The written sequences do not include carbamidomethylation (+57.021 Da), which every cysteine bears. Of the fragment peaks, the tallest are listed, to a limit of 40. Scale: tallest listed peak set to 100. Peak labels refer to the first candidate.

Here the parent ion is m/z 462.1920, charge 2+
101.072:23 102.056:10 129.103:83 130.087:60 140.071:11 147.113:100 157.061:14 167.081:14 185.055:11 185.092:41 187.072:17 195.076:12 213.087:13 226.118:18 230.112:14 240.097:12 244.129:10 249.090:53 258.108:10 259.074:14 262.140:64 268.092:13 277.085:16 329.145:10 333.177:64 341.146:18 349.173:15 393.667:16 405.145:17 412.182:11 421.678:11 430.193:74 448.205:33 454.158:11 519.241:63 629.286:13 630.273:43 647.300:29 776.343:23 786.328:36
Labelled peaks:
- 101.072: imm. Q
- 102.056: imm. E
- 129.103: y1-H2O
- 130.087: y1-NH3
- 147.113: y1
- 187.072: AD internal
- 213.087: b2-CH4SO
- 230.112: EQ-CO internal
- 240.097: EQ-H2O internal
- 244.129: y2-H2O
- 249.090: a2
- 258.108: EQ internal
- 259.074: b2-H2O
- 262.140: y2
- 277.085: b2
- 329.145: EQA internal
- 333.177: y3
- 341.146: b3-CH4SO
- 405.145: b3
- 412.182: b4-CH4SO
- 430.193: y4-H2O
- 448.205: y4
- 519.241: y5
- 629.286: y6-H2O
- 630.273: y6-NH3
- 647.300: y6
- 776.343: y7
First choice: M(+15.99)EQADADK
Match confidence: 99%
Mods: oxidation on M1
Elemental formula: C35H58N10O17S
Mass error: -0.8 ppm
Cleavages seen: 7 of 7
Observed mass: 922.369 Da
Stretches of unproven order: none

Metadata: The digest was prepared with trypsin. Mass spectrometer: Q Exactive HF. Fragmentation method: HCD.